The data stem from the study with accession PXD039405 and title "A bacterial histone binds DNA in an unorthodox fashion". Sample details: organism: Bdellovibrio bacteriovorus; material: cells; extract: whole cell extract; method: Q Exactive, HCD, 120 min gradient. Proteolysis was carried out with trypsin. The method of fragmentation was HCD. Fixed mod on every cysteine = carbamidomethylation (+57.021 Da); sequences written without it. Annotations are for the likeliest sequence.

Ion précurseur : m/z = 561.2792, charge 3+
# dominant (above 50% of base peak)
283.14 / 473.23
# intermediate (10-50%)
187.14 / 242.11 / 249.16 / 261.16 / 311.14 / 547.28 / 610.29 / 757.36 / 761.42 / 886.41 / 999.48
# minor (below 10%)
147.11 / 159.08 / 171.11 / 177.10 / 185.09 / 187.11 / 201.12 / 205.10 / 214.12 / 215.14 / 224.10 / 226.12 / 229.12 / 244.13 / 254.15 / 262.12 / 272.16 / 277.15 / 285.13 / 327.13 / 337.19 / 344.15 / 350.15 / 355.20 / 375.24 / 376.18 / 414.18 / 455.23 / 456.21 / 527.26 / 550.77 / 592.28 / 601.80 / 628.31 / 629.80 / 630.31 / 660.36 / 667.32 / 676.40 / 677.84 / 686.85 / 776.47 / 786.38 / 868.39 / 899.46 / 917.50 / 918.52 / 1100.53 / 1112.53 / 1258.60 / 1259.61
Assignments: 147.11: y1 | 159.08: int(GT) | 171.11: int(LG) | 187.14: int(TL-CO) | 215.14: int(TL) | 244.13: y2-NH3 | 249.16: int(YL-CO) | 254.15: int(LGT-H2O) | 261.16: y2 | 272.16: int(LGT) | 277.15: int(YL) | 283.14: a2 | 311.14: b2 | 327.13: int(PDN) | 350.15: int(HPD) | 376.18: y3 | 414.18: int(EFH) | 455.23: y4-H2O | 473.23: y4 | 527.26: int(LEFH) | 550.77: y9++ | 592.28: y5-H2O | 610.29: y5 | 629.80: y11++ | 630.31: y11++ isotope | 757.36: y6 | 868.39: y7-H2O | 886.41: y7 | 999.48: y8 | 1100.53: y9 | 1258.60: y11 | 1259.61: y11 isotope
Top candidate: FYLGTTLEFHPDNK (confidence 99%)
Intensity explained: 69%; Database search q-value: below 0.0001; Protein: D-alanyl-D-alanine carboxypeptidase (B9G79_09330, A0A1Z3N8L2); Protein positions: 173-186; Measured neutral mass: 1680.816 Da; Order not fixed by the main ion series: F1-Y2, G4-T5